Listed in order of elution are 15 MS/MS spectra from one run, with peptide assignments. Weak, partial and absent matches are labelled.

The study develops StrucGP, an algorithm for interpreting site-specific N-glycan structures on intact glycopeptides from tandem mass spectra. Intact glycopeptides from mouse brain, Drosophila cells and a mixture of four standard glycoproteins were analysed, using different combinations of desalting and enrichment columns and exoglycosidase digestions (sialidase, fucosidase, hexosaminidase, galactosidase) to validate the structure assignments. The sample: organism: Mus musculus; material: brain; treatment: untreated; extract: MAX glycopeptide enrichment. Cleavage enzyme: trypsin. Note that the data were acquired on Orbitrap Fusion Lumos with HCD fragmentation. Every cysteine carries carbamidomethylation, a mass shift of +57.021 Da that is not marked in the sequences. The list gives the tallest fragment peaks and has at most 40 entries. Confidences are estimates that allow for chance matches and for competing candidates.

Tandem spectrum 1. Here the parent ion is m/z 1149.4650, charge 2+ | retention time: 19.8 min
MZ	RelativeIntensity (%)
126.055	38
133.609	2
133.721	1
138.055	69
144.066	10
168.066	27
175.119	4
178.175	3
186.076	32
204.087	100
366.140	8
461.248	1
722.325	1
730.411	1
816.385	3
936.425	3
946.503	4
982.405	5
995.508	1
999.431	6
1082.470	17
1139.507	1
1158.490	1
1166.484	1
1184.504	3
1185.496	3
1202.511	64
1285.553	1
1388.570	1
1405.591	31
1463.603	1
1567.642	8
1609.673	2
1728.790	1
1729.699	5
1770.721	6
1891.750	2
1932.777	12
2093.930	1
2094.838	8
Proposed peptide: YN(HexNAc4Hex3)CTATNR - very likely, 90%
Elemental formula: C89H144N18O50S | Theoretical neutral mass: 2296.8999 Da | Precursor mass error: +6.7 ppm | Share of listed intensity explained: 75% | Backbone bonds with an ion: 3 of 7
Fragment annotation:
HexNAc fragment oxonium: 138.055
HexNAc fragment oxonium: 144.066
HexNAc-2H2O oxonium: 168.066
y1: 175.119
HexNAc-H2O oxonium: 186.076
HexNAc oxonium: 204.087
HexHexNAc oxonium: 366.140
y4: 461.248
y6: 722.325
Y0: 999.431
Y1: 1202.511
Y2: 1405.591
Y3: 1567.642
Y4: 1729.699
Y5: 1891.750

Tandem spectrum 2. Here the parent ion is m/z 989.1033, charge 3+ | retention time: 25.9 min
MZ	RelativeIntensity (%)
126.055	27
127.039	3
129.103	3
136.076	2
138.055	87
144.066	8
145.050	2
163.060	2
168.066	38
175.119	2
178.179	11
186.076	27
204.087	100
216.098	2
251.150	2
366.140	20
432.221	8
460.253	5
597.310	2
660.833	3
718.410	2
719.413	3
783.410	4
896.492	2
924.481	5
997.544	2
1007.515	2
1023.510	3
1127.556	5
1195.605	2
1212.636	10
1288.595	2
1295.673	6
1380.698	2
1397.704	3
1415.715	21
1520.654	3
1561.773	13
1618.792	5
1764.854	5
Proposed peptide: NTTISVHPSTR with an N-glycan of about 1753 Da, composition not settled - very likely, 90%
Fragment annotation:
HexNAc fragment oxonium: 138.055
HexNAc fragment oxonium: 144.066
HexNAc-2H2O oxonium: 168.066
y1: 175.119
HexNAc-H2O oxonium: 186.076
HexNAc oxonium: 204.087
b2: 216.098
HexHexNAc oxonium: 366.140
y4: 460.253
y5: 597.310
y7: 783.410
y8: 896.492
y9: 997.544
Y0: 1212.636
Y1: 1415.715
Y1+Fuc: 1561.773
Y2: 1618.792
Y2+Fuc: 1764.854

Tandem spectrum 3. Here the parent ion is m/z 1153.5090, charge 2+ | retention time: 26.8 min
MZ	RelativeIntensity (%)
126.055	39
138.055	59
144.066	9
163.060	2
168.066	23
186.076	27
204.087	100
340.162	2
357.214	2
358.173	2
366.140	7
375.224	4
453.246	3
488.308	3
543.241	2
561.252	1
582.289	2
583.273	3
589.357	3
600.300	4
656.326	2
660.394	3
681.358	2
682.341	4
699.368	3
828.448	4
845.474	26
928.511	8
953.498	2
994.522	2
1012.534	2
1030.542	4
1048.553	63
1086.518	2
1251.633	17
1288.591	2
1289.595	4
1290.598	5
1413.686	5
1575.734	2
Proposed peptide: AN(HexNAc4Hex4)ATIEVK - very likely, 90%
Elemental formula: C92H156N14O53 | Theoretical neutral mass: 2304.9942 Da | Precursor mass error: +4.0 ppm | Share of listed intensity explained: 82% | Backbone bonds with an ion: 6 of 7
Fragment annotation:
HexNAc fragment oxonium: 138.055
HexNAc fragment oxonium: 144.066
HexNAc-2H2O oxonium: 168.066
HexNAc-H2O oxonium: 186.076
HexNAc oxonium: 204.087
b4-H2O: 340.162
y3-H2O: 357.214
b4: 358.173
HexHexNAc oxonium: 366.140
y3: 375.224
b5-H2O: 453.246
y4: 488.308
b6-H2O: 582.289
b6-NH3: 583.273
y5: 589.357
b6: 600.300
y6: 660.394
b7-H2O: 681.358
b7-NH3: 682.341
b7: 699.368
Y0: 845.474
Y1: 1048.553
Y2: 1251.633
Y3: 1413.686
Y4: 1575.734

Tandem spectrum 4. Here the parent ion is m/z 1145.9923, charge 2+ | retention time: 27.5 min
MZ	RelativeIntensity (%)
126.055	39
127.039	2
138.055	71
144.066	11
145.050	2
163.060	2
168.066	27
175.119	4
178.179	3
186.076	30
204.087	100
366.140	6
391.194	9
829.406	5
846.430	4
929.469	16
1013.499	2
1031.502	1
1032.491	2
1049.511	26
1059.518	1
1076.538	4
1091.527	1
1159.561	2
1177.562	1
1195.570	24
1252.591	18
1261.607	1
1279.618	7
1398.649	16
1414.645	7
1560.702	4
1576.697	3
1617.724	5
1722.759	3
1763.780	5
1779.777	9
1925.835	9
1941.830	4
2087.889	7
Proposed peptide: LLN(HexNAc4Hex3Fuc1)DSER - very likely, 90%
Elemental formula: C90H151N15O53 | Theoretical neutral mass: 2289.9582 Da | Precursor mass error: +5.2 ppm | Share of listed intensity explained: 72% | Backbone bonds with an ion: 2 of 6
Fragment annotation:
HexNAc fragment oxonium: 138.055
HexNAc fragment oxonium: 144.066
HexNAc-2H2O oxonium: 168.066
y1: 175.119
HexNAc-H2O oxonium: 186.076
HexNAc oxonium: 204.087
HexHexNAc oxonium: 366.140
y3: 391.194
Y0: 846.430
Y1: 1049.511
Y1+Fuc: 1195.570
Y2: 1252.591
Y2+Fuc: 1398.649
Y3: 1414.645
Y4: 1576.697

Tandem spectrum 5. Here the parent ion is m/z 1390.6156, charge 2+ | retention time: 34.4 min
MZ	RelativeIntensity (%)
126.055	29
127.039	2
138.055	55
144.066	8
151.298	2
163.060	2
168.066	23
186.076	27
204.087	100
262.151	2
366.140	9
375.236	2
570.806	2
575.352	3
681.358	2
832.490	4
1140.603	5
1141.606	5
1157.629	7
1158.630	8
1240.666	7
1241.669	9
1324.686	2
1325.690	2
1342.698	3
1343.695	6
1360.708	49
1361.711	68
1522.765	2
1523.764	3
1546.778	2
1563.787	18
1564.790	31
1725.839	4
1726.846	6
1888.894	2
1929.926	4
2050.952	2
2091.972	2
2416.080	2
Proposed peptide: NPN(HexNAc4Hex5)GTVTVISR - very likely, 90%
Elemental formula: C110H186N20O62 | Theoretical neutral mass: 2779.2016 Da | Precursor mass error: +5.4 ppm | Share of listed intensity explained: 81% | Backbone bonds with an ion: 4 of 10
Fragment annotation:
HexNAc fragment oxonium: 138.055
HexNAc fragment oxonium: 144.066
HexNAc-2H2O oxonium: 168.066
HexNAc-H2O oxonium: 186.076
HexNAc oxonium: 204.087
y2: 262.151
HexHexNAc oxonium: 366.140
y3: 375.236
y5: 575.352
y8: 832.490
Y0: 1157.629
Y0 iso1: 1158.630
Y1: 1360.708
Y1 iso1: 1361.711
Y2: 1563.787
Y2 iso1: 1564.790
Y3: 1725.839
Y3 iso1: 1726.846

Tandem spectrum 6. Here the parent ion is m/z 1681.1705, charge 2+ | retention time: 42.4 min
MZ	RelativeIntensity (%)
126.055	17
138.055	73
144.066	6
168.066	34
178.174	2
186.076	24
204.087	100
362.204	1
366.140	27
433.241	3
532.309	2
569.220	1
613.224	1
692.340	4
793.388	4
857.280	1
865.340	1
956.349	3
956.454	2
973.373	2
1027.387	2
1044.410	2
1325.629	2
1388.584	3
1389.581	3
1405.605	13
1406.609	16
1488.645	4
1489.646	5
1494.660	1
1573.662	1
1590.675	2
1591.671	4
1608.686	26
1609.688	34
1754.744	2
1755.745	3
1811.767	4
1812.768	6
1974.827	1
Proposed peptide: DYGNYTCVATNK plus an N-glycan near 1956 Da; its composition is open - very likely, 90%
Fragment annotation:
HexNAc fragment oxonium: 138.055
HexNAc fragment oxonium: 144.066
HexNAc-2H2O oxonium: 168.066
HexNAc-H2O oxonium: 186.076
HexNAc oxonium: 204.087
y3: 362.204
HexHexNAc oxonium: 366.140
y4: 433.241
y5: 532.309
b5: 613.224
y6: 692.340
y7: 793.388
b7-NH3: 857.280
b8-NH3: 956.349
y8: 956.454
b8: 973.373
b9-NH3: 1027.387
b9: 1044.410
Y0: 1405.605
Y0 iso1: 1406.609
Y1: 1608.686
Y1 iso1: 1609.688
Y1+Fuc: 1754.744
Y1+Fuc iso1: 1755.745
Y2: 1811.767
Y2 iso1: 1812.768

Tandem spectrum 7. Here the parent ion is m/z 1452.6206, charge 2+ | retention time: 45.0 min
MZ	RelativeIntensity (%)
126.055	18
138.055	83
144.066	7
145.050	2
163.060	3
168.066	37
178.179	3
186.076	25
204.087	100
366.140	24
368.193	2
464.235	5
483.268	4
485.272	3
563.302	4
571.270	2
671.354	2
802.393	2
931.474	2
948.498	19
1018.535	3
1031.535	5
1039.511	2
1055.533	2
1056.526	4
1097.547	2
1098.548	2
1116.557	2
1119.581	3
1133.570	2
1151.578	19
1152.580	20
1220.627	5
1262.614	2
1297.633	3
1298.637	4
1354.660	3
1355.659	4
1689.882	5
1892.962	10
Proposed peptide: NATVVWMK carrying about 1956 Da of N-glycan of unsettled composition - very likely, 90%
Fragment annotation:
HexNAc fragment oxonium: 138.055
HexNAc fragment oxonium: 144.066
HexNAc-2H2O oxonium: 168.066
HexNAc-H2O oxonium: 186.076
HexNAc oxonium: 204.087
HexHexNAc oxonium: 366.140
b4-H2O: 368.193
y3: 464.235
b5: 485.272
y4: 563.302
b6: 671.354
b7: 802.393
Y0: 948.498
Y1: 1151.578
Y1 iso1: 1152.580
Y1+Fuc: 1297.633
Y1+Fuc iso1: 1298.637
Y2: 1354.660
Y2 iso1: 1355.659

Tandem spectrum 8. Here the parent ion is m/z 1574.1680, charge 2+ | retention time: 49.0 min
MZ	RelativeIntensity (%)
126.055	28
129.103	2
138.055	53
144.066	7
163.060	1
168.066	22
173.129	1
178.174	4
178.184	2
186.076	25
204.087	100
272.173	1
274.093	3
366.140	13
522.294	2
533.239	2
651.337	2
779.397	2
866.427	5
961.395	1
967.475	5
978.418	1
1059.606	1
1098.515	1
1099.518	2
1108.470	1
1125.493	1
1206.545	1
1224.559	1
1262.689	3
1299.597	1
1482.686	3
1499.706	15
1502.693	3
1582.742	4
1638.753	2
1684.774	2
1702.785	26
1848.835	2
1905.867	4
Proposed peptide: SISN(HexNAc5Hex3Fuc1)MTSQEFVEK - very likely, 90%
Elemental formula: C127H207N21O68S | Theoretical neutral mass: 3146.3106 Da | Precursor mass error: +3.4 ppm | Share of listed intensity explained: 84% | Backbone bonds with an ion: 9 of 12
Fragment annotation:
y1-H2O: 129.103
HexNAc fragment oxonium: 138.055
HexNAc fragment oxonium: 144.066
HexNAc-2H2O oxonium: 168.066
a2: 173.129
HexNAc-H2O oxonium: 186.076
HexNAc oxonium: 204.087
HexHexNAc oxonium: 366.140
y4: 522.294
b5: 533.239
y5: 651.337
y6: 779.397
y7: 866.427
b9-NH3: 961.395
y8: 967.475
b9: 978.418
y9: 1098.515
y9 iso1: 1099.518
b10-NH3: 1108.470
b10: 1125.493
b11-H2O: 1206.545
b11: 1224.559
y11: 1299.597
Y0: 1499.706
Y1: 1702.785
Y1+Fuc: 1848.835
Y2: 1905.867

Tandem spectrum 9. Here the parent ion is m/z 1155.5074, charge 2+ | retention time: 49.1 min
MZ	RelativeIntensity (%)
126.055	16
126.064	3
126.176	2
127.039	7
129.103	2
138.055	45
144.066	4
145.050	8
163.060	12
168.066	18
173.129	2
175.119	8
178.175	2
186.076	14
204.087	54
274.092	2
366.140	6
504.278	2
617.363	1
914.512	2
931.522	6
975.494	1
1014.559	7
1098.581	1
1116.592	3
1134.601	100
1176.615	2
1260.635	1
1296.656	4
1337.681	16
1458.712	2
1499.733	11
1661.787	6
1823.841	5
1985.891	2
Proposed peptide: SIN(HexNAc2Hex6)LTLDR - very likely, 90%
Elemental formula: C91H156N14O54 | Theoretical neutral mass: 2308.9891 Da | Precursor mass error: +4.8 ppm | Share of listed intensity explained: 79% | Backbone bonds with an ion: 3 of 7
Fragment annotation:
HexNAc fragment oxonium: 138.055
HexNAc fragment oxonium: 144.066
HexNAc-2H2O oxonium: 168.066
a2: 173.129
y1: 175.119
HexNAc-H2O oxonium: 186.076
HexNAc oxonium: 204.087
HexHexNAc oxonium: 366.140
y4: 504.278
y5: 617.363
Y0: 931.522
Y1: 1134.601
Y2: 1337.681
Y3: 1499.733
Y4: 1661.787
Y5: 1823.841

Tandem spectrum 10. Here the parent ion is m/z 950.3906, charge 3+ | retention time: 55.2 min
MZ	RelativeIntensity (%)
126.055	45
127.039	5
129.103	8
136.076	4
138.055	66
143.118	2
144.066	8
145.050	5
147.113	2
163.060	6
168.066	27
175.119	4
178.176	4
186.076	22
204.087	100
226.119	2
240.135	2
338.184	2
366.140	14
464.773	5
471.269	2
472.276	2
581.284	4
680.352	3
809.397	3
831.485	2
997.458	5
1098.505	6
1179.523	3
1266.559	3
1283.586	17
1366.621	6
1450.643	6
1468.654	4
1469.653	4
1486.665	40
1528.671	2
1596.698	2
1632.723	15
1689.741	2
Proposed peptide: N(HexNAc3Hex5Fuc1)ATGMEVGWYR - very likely, 90%
Elemental formula: C116H181N19O61S | Theoretical neutral mass: 2848.1366 Da | Precursor mass error: +4.7 ppm | Share of listed intensity explained: 74% | Backbone bonds with an ion: 7 of 10
Fragment annotation:
immonium Y: 136.076
HexNAc fragment oxonium: 138.055
HexNAc fragment oxonium: 144.066
HexNAc-2H2O oxonium: 168.066
y1: 175.119
HexNAc-H2O oxonium: 186.076
HexNAc oxonium: 204.087
y2: 338.184
HexHexNAc oxonium: 366.140
y4: 581.284
y5: 680.352
y6: 809.397
y8: 997.458
y9: 1098.505
Y0: 1283.586
Y1: 1486.665
Y1+Fuc: 1632.723
Y2: 1689.741

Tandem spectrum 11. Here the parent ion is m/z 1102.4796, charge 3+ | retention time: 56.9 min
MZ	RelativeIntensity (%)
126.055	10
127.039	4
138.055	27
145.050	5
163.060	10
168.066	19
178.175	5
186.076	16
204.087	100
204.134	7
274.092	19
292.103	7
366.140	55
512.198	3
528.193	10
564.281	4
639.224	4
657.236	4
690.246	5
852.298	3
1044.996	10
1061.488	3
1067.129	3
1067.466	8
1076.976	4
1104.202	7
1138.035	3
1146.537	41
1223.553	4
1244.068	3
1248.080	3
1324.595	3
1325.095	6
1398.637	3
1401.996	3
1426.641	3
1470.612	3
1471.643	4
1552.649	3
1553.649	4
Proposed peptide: VINFYAGANQSM(ox)NVTCVGK carrying about 1216 Da of N-glycan of unsettled composition - very likely, 90%
Fragment annotation:
HexNAc fragment oxonium: 138.055
HexNAc-2H2O oxonium: 168.066
HexNAc-H2O oxonium: 186.076
HexNAc oxonium: 204.087
y2: 204.134
HexHexNAc oxonium: 366.140
Hex2HexNAc oxonium: 528.193
y5: 564.281
Y0 2+: 1044.996
b10-NH3: 1061.488
Y1 2+: 1146.537
Y2 2+: 1248.080
y12: 1324.595
b13: 1426.641

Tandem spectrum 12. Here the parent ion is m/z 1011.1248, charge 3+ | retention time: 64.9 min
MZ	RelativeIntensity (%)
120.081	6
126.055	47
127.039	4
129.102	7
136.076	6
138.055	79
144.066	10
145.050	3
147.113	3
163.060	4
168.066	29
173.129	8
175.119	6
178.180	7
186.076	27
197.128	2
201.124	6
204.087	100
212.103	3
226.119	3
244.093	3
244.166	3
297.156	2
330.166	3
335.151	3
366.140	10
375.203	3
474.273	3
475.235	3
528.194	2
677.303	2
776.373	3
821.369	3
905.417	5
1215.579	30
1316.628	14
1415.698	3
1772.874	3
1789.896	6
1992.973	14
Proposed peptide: FLN(HexNAc3Hex3Fuc1)VTPNVEVNVECR - very likely, 90%
Elemental formula: C125H203N25O59S | Theoretical neutral mass: 3030.3374 Da | Precursor mass error: +5.0 ppm | Share of listed intensity explained: 78% | Backbone bonds with an ion: 8 of 14
Fragment annotation:
immonium F: 120.081
HexNAc fragment oxonium: 138.055
HexNAc fragment oxonium: 144.066
HexNAc-2H2O oxonium: 168.066
internal-VT-CO: 173.129
y1: 175.119
HexNAc-H2O oxonium: 186.076
internal-VT: 201.124
HexNAc oxonium: 204.087
internal-PN: 212.103
y2: 335.151
HexHexNAc oxonium: 366.140
b3: 375.203
b4: 474.273
Hex2HexNAc oxonium: 528.194
y5: 677.303
y6: 776.373
y7: 905.417
y10: 1215.579
y11: 1316.628
y12: 1415.698
Y0: 1789.896
Y1: 1992.973

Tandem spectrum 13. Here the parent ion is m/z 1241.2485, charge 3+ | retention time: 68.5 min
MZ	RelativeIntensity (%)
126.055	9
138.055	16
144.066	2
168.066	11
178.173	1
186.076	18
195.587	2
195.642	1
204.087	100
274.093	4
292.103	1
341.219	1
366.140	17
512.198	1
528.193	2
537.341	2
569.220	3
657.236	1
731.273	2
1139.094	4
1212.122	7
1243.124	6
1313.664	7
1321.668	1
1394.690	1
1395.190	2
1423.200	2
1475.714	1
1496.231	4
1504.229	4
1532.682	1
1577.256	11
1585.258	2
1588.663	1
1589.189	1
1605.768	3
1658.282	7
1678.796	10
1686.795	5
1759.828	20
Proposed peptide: not identified

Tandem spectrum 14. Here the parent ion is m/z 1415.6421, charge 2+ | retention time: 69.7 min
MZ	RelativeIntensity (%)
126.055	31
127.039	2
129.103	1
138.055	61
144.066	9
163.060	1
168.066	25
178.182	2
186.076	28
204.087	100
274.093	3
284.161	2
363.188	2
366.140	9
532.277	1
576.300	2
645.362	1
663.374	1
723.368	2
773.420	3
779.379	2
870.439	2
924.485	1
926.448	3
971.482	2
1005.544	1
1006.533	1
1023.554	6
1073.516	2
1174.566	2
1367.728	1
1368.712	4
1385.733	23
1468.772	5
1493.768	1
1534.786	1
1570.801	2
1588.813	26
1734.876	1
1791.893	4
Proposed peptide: LSTLTFFN(HexNAc4Hex3Fuc1)VSEK - very likely, 90%
Elemental formula: C120H192N18O59 | Theoretical neutral mass: 2829.2577 Da | Precursor mass error: +4.2 ppm | Share of listed intensity explained: 82% | Backbone bonds with an ion: 6 of 11
Fragment annotation:
y1-H2O: 129.103
HexNAc fragment oxonium: 138.055
HexNAc fragment oxonium: 144.066
HexNAc-2H2O oxonium: 168.066
HexNAc-H2O oxonium: 186.076
HexNAc oxonium: 204.087
b3-H2O: 284.161
y3: 363.188
HexHexNAc oxonium: 366.140
y5: 576.300
b6-H2O: 645.362
b6: 663.374
y6: 723.368
y7: 870.439
b8: 924.485
y8: 971.482
b9-H2O: 1005.544
b9-NH3: 1006.533
b9: 1023.554
Y0: 1385.733
Y1: 1588.813
Y1+Fuc: 1734.876
Y2: 1791.893

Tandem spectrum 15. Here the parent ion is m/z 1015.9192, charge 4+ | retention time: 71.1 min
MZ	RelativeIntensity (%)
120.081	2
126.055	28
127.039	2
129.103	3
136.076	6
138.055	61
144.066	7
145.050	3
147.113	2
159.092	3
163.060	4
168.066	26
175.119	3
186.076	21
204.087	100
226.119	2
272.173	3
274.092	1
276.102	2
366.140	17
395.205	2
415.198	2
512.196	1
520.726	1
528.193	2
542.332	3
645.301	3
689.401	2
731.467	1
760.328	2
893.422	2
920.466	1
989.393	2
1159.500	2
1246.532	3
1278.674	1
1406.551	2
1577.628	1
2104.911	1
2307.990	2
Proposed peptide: LDWLGNCSGLNDDSYGYR carrying about 1956 Da of N-glycan of unsettled composition - very likely, 90%
Fragment annotation:
immonium Y: 136.076
HexNAc fragment oxonium: 138.055
HexNAc fragment oxonium: 144.066
immonium W: 159.092
HexNAc-2H2O oxonium: 168.066
y1: 175.119
HexNAc-H2O oxonium: 186.076
HexNAc oxonium: 204.087
HexHexNAc oxonium: 366.140
y3: 395.205
b3: 415.198
HexHexNAcFuc oxonium: 512.196
Hex2HexNAc oxonium: 528.193
y5: 645.301
y6: 760.328
y8: 989.393
y10: 1159.500
y11: 1246.532
y12: 1406.551
y14: 1577.628
Y0: 2104.911
Y1: 2307.990